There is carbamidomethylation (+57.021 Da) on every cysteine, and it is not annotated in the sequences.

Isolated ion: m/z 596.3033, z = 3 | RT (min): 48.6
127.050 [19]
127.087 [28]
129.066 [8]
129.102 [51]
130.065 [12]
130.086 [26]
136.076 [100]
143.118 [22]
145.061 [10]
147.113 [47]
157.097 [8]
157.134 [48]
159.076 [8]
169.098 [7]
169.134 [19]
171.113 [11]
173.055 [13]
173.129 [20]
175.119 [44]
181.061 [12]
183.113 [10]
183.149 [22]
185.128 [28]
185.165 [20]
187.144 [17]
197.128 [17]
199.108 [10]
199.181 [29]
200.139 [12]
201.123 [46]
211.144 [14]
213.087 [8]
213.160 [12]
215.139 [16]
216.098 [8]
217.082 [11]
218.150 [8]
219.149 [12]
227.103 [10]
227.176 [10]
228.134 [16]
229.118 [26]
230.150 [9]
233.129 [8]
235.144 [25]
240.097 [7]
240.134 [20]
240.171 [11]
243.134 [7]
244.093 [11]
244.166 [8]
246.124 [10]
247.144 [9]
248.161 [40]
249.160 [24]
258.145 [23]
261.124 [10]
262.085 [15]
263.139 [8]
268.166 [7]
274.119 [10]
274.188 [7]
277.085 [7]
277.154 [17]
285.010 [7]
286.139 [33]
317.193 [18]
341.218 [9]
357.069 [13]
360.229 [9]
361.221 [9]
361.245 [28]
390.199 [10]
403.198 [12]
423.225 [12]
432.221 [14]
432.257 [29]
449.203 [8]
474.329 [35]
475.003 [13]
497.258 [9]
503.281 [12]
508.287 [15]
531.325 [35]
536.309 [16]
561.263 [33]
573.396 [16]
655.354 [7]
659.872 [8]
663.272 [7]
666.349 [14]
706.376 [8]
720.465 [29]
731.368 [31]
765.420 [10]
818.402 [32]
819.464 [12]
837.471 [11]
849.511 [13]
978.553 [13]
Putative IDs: {"GDLYVNM[+15.9949]EEFVLLTK": "99%"}
Formula: C81H127N17O26S
Calculated monoisotopic mass: 1785.8859 Da
Explained intensity: 29%
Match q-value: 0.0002
Protein: Lysine--tRNA ligase (lysS, B6EMX2)
Organism: Aliivibrio salmonicida
Explained peaks: 129.102 -> y1-H2O | 130.086 -> y1-NH3 | 136.076 -> imm(Y) | 145.061 -> a2 | 147.113 -> y1 | 173.055 -> b2 | 230.150 -> y2-H2O | 248.161 -> y2 | 258.145 -> a3 | 286.139 -> b3 | 360.229 -> internal FVL | 361.245 -> y3 | 449.203 -> b4 | 474.329 -> y4 | 573.396 -> y5 | 720.465 -> y6 | 849.511 -> y7 | 978.553 -> y8

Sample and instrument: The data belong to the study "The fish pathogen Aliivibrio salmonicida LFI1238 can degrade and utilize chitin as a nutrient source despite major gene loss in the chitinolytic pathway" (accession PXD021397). Species sampled: Aliivibrio salmonicida LFI1238. Enzyme used for proteolysis: trypsin. Spectra from Q Exactive, fragmentation method HCD.